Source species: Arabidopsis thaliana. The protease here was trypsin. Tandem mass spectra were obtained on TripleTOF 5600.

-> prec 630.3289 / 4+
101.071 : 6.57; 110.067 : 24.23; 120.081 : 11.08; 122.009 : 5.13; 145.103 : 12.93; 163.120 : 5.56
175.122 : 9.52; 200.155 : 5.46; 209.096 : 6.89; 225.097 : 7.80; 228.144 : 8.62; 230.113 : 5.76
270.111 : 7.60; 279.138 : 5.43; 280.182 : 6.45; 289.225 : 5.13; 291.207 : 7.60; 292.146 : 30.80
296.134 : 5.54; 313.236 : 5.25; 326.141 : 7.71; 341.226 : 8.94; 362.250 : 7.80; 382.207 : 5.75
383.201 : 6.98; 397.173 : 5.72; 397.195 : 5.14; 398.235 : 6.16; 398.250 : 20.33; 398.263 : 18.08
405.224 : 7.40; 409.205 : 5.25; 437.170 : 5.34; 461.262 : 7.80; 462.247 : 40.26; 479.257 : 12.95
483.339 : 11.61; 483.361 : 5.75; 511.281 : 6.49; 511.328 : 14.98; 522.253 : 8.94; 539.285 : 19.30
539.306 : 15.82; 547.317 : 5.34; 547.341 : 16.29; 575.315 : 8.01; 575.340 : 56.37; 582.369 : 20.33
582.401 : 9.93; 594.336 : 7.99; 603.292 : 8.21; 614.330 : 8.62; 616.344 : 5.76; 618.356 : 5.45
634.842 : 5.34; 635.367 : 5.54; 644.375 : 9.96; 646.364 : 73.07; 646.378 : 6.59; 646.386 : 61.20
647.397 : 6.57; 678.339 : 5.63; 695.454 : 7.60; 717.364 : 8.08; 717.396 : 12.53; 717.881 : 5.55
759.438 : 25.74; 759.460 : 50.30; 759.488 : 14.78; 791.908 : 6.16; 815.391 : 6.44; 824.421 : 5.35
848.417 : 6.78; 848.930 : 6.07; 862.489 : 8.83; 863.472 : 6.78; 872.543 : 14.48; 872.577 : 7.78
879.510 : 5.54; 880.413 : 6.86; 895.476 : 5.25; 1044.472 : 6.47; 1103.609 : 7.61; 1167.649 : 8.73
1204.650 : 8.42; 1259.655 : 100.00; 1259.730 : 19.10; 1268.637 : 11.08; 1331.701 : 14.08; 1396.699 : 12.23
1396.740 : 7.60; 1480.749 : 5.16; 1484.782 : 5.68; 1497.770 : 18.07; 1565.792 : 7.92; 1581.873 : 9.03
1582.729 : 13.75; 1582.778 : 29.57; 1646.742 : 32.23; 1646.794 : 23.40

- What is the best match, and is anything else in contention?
  [iTRAQ4plex]-M[Oxidation]IGIALLC[Methylthio]TQTSHALRPPM[Oxidation]SR - 99%

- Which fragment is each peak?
  101.071 Imm-Q, 175.122 y1+, 292.146 b1+, 296.134 internal SHA, 398.250 b3-CH4SO+, 405.224 b2+, 462.247 b3+, 547.341 a4+, 575.340 b4+, 603.292 y5+, 614.330 precursor-CH4SO++++, 634.842 y11++, 646.378 b5+, 695.454 b6-CH4SO+, 759.460 b6+, 815.391 b14-NH3++, 872.543 b7+, 880.413 y15++, 1103.609 y10-CH4SO+, 1204.650 y11-CH4SO+, 1259.655 precursor++, 1268.637 y11+, 1396.699 y12+, 1480.749 y13-NH3+, 1497.770 y13+, 1646.742 y14+, 1646.794 b14+

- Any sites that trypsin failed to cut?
  None were missed.

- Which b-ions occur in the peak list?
  b1, b2, b3, b4, b5, b6, b7 and b14.

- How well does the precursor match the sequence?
  The m/z should be 630.3275 in theory, so the error is +2.2 ppm.